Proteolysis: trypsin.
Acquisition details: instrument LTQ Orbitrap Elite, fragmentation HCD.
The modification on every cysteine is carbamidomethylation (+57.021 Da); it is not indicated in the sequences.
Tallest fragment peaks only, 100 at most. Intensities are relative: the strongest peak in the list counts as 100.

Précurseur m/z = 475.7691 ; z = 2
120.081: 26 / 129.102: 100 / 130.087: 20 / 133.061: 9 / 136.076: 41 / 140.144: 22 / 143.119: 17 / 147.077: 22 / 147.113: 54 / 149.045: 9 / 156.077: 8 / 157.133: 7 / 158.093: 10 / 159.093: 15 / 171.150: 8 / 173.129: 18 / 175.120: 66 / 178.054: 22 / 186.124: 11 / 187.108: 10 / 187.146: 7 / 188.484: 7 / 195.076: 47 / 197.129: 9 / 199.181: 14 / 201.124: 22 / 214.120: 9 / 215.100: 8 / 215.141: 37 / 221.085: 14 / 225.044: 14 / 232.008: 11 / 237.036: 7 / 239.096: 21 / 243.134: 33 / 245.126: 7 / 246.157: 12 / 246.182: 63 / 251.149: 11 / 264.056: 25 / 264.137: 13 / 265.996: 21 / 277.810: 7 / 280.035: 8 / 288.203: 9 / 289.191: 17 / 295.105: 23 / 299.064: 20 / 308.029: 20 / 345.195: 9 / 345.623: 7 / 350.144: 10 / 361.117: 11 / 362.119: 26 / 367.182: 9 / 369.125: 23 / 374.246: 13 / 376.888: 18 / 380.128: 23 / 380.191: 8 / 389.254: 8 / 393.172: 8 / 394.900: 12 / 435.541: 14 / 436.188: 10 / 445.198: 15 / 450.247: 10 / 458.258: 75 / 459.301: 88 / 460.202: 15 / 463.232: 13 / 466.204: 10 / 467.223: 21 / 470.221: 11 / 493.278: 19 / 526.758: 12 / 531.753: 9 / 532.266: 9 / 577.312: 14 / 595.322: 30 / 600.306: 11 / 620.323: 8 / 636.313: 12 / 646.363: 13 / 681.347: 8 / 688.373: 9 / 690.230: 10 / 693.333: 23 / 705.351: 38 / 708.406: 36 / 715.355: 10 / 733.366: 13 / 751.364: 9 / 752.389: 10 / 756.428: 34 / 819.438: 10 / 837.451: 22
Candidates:
1) LEIHPDVK | 99%
Chemical formula: C43H71N11O13
Share of listed intensity explained: 32%
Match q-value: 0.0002
Order taken from the database: P5-D6
Peak identities: y1 at 147.11; y2 at 246.18; y4 at 458.26; y5 at 595.32; y6 at 708.41; y7 at 837.45; b2 at 243.13; b4 at 493.28; b6 at 705.35; y1-18 at 129.10; y1-17 at 130.09; y5-18 at 577.31; y7-18 at 819.44; a2 at 215.14; internal-HPD at 350.14; internal-EIH at 380.19; internal-IHPD at 463.23